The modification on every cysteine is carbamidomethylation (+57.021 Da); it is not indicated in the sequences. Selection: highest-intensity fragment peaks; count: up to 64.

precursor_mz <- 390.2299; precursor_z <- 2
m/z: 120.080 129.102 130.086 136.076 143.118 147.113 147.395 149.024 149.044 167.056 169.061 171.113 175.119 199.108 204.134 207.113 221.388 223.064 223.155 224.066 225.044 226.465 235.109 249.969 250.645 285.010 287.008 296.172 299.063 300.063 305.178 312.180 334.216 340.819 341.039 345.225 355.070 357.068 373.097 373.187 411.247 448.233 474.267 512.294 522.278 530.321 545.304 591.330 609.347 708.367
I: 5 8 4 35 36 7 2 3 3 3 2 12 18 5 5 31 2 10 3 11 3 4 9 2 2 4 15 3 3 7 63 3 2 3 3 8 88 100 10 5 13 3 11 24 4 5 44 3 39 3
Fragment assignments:
  175.119 y1
  312.180 y2
  411.247 y3
  512.294 y4
  609.347 y5
  305.178 y5++
  171.113 b2
  296.172 y5-H2O++
  143.118 a2
Hits:
1. GLPTVHR (prob. 95%)
Chemical formula: C34H58N12O9 | Monoisotopic mass: 778.4450 Da | Intensity explained: 30% | Backbone bonds with an ion: 5 of 6 | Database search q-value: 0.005 | Measured neutral mass: 778.445 Da | Order taken from the database: G1-L2

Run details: Experimental condition: organism: Mycobacterium smegmatis; material: cell lysate immunoprecipitate; treatment: anti-FLAG pull-down; time: 12 h growth. Digestion was done with trypsin. The instrument in this experiment was orbitrap; ions were fragmented by HCD.